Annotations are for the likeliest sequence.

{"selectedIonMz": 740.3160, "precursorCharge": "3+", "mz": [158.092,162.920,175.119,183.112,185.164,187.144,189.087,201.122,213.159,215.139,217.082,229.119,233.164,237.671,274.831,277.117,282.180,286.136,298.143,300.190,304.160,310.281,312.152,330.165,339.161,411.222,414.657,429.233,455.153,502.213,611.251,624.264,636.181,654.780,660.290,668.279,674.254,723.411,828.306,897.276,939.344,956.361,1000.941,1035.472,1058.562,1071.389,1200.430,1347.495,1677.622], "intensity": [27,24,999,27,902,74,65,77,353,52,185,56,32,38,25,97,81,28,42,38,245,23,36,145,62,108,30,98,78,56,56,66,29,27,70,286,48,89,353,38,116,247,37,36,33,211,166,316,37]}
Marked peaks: y1 175.12, y2 304.16, y3 455.15, y4 611.25, y5 668.28, y6 828.31, y6++ 414.66, y7 956.36, y8 1071.39, y9 1200.43, y10 1347.50, y10++ 674.25, y14 1677.62, b2 213.16, b3 300.19, b4 429.23, y1-NH3 158.09, y7-NH3 939.34, b3-H2O 282.18, b4-H2O 411.22, a2 185.16, internal IS-H2O 183.11, internal SE-CO 189.09, internal IS 201.12, internal SE 217.08, internal FE 277.12, internal ISE-H2O 312.15, internal ISE 330.17
Sequence: VISELGDSAFEDQC[Carbamidomethyl]GRC[Trioxidation]ER (confidence 90%)
Mods: carbamidomethylation on C14 and trioxidation on C17 | Chemical formula: C87H139N27O37S2 | Precursor error: -0.2 ppm | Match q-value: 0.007 | Precursor neutral mass: 2217.926 Da | Residues whose order the peaks leave open: V1-I2, G6-A9

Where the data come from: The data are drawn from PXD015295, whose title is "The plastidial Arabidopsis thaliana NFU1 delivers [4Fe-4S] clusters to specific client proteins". Biological source: Arabidopsis thaliana. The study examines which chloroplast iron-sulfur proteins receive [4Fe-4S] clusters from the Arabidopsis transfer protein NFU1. Sample conditions: material: seedlings; time: 14 days; extract: anti-GFP co-immunoprecipitate. enzyme=trypsin. Instrument: Q Exactive. The peak lists were processed by MaxQuant, which moves fragments of known charge to their 1+ m/z.